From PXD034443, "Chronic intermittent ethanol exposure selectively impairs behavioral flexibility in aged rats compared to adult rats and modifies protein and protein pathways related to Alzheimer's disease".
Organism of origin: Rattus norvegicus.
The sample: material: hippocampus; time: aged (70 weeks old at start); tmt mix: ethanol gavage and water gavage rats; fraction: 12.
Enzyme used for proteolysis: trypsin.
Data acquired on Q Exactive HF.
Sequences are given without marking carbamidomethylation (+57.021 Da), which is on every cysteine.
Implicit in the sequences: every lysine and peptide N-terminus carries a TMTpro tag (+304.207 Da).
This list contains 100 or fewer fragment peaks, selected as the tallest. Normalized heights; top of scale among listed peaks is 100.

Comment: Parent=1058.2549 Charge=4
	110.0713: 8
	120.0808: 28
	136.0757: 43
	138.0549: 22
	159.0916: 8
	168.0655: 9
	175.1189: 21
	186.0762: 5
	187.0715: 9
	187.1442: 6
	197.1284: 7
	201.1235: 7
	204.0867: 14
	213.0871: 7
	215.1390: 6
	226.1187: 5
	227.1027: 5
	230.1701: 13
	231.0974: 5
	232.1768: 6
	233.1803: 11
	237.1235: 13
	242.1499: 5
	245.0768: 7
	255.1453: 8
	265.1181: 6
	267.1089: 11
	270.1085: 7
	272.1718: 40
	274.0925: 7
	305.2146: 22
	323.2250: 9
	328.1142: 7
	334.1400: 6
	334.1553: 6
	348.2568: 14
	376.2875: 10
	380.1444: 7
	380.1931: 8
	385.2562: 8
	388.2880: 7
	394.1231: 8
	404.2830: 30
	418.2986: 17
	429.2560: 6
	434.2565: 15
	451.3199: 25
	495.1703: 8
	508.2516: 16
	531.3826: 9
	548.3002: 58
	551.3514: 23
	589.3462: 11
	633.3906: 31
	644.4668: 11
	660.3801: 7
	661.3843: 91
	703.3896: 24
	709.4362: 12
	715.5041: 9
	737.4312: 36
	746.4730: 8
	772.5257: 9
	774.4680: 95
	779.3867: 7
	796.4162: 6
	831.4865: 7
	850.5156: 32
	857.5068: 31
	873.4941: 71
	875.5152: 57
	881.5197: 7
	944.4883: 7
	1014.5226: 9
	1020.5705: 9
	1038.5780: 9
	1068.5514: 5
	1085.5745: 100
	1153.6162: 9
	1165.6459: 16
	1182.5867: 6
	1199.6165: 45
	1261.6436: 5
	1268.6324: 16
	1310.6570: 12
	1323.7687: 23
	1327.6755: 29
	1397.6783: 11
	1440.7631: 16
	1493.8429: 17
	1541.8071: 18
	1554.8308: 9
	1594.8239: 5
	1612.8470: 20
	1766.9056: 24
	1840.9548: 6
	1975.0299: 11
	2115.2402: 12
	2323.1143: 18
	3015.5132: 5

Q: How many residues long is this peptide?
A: 36 residues long.

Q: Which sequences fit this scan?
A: {"ENIITYDDEGGGEEDTEAFDIATLQNPDGINGFIPR": 0.99}

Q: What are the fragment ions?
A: y1+ 175.1189, y2+ 272.1718, y3+ 385.2562, y5+ 589.3462, y6+ 703.3896, y8+ 873.4941, y10+ 1085.5745, y11+ 1199.6165, y12+ 1327.6755, y13+ 1440.7631, y14+ 1541.8071, y15+ 1612.8470, y17+ 1840.9548, b1+ 434.2565, b2+ 548.3002, b3+ 661.3843, b4+ 774.4680, b5+ 875.5152, b6+ 1038.5780, b7+ 1153.6162, b8+ 1268.6324, b9+ 1397.6783, y2-NH3+ 255.1453, y10-NH3+ 1068.5514, y11-NH3+ 1182.5867, y12-NH3+ 1310.6570, y15-H2O+ 1594.8239, b5-H2O+ 857.5068, b6-H2O+ 1020.5705, a3+ 633.3906, a4+ 746.4730, internal EG 187.0715, internal IT-CO 187.1442, internal IT-H2O 197.1284, internal PD 213.0871, internal IT 215.1390, internal TE 231.0974, internal TY-CO 237.1235, internal LQ 242.1499, internal DE 245.0768, internal TY 265.1181, internal PDG 270.1085, internal AFD 334.1400, internal TYD 380.1444, internal YDD 394.1231, internal TYDD 495.1703, imm(F) 120.0808, imm(Y) 136.0757, intact tag 305.2146